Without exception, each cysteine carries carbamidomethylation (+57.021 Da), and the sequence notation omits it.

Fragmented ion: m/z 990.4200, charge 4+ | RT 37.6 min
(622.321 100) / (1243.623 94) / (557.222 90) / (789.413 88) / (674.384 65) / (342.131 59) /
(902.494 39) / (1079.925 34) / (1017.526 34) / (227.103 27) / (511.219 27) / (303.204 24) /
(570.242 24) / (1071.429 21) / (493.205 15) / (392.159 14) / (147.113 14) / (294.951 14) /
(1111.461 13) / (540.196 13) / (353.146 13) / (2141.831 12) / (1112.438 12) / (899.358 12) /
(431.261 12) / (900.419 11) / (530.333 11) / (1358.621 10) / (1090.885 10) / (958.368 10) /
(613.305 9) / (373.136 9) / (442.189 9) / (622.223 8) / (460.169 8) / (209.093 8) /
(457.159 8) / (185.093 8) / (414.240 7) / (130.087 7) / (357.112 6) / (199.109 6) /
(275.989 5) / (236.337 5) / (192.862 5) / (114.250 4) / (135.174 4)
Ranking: {"EPGSGTESDTSPDFHNQENEPSQEDPEDLDGSVQGVK at M+1": "70%", "EPGSGTESDTSPDFHNQEN[Deamidated]EPSQEDPEDLDGSVQGVK": "5%", "EPGSGTESDTSPDFHN[Deamidated]QENEPSQEDPEDLDGSVQGVK": "5%"}
Precursor neutral mass: 3957.651 Da (M+1 peak)
Peak assignments for the leading candidate: [(622.32, "y12++"), (1243.62, "y12"), (557.22, "PSQED internal"), (789.41, "y8"), (674.38, "y7"), (342.13, "EDP internal"), (902.49, "y9"), (1079.93, "b20++"), (1017.53, "y10"), (227.10, "b2"), (511.22, "b6-H2O"), (303.20, "y3"), (570.24, "PEDLD internal"), (147.11, "y1"), (353.15, "b4-H2O"), (2141.83, "b20-NH3"), (431.26, "y4"), (900.42, "y17++"), (530.33, "y5"), (613.31, "y12-H2O++"), (373.14, "ENE internal"), (460.17, "SQED internal"), (209.09, "b2-H2O"), (457.16, "DPED internal"), (185.09, "SP internal"), (414.24, "y4-NH3"), (130.09, "y1-NH3"), (199.11, "a2")]

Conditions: Sampled organism(s): Homo sapiens. The protein sample was treated with trypsin for digestion. Method used for fragmentation: HCD.